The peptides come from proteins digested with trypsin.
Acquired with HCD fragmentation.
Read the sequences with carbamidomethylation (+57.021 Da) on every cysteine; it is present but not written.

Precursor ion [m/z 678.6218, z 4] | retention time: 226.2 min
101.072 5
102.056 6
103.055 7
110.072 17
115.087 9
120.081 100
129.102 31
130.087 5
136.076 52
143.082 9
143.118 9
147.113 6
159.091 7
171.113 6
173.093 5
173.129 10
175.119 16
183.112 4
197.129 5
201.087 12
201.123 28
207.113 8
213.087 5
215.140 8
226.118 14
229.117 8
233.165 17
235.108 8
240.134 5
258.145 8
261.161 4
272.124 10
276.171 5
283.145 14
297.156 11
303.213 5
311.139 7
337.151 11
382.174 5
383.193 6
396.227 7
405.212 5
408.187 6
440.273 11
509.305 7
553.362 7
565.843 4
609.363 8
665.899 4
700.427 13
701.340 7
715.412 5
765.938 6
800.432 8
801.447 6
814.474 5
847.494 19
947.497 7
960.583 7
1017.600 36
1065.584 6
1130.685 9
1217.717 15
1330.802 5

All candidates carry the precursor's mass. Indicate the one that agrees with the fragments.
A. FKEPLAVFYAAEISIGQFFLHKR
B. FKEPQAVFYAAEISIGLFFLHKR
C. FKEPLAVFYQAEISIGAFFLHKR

B
b and y ions with a match: 8 for A, 20 for B and 8 for C.

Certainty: confident
What each peak is:
y1 175.119
y2 303.213
y3 440.273
y4 553.362
y5 700.427
y6 847.494
y7 960.583
y8 1017.600
y8++ 509.305
y9 1130.685
y9++ 565.843
y10 1217.717
y10++ 609.363
y11 1330.802
y11++ 665.899
y13++ 765.938
b2 276.171
b3 405.212
b7 800.432
b8 947.497
internal AA-CO 115.087
internal AA 143.082
internal AV-CO 143.118
internal AV 171.113
internal AE-CO 173.093
internal IS-CO 173.129
internal IS-H2O 183.112
internal AE 201.087
internal IS 201.123
internal YA-CO 207.113
internal PQ 226.118
internal LF-CO 233.165
internal YA 235.108
internal KE-H2O 240.134
internal KE 258.145
internal LF 261.161
internal AAE 272.124
internal FY-CO 283.145
internal PQA 297.156
internal FY 311.139
internal FYA 382.174
internal PQAV 396.227
immonium Q 101.072
immonium E 102.056
immonium H 110.072
immonium F 120.081
immonium Y 136.076